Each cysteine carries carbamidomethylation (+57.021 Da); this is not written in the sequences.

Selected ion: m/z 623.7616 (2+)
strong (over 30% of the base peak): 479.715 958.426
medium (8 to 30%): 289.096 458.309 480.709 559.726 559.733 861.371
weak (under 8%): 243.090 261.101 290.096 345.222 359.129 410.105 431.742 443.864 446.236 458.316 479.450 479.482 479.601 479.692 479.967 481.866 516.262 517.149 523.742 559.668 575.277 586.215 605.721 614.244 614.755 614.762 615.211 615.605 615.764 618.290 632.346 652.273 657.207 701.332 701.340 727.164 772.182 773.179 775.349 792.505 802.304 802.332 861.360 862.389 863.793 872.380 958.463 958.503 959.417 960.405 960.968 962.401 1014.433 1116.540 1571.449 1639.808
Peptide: QCPCY(ph)LAVR (0.99)
Elemental formula: C49H80N15O17PS2
Calculated mass: 1245.5036 Da
Mass error: +4.1 ppm
Backbone bonds with an ion: 6 of 8
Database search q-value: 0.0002
Measured neutral mass: 1245.509 Da
Identified fragments: 261.10: a2; 289.10: b2; 345.22: y3; 458.31: y4; 479.72: y7^2; 517.15: internal-CY(ph)L; 559.73: y8^2; 614.76: precursor-H2O^2; 701.34: y5; 772.18: b5-NH3; 861.37: y6; 958.43: y7

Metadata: The sample under study is from Homo sapiens. Sample conditions: strain: HEK293T; material: cell lysate; extract: TiO2 phosphopeptide enrichment. The digesting enzyme was trypsin.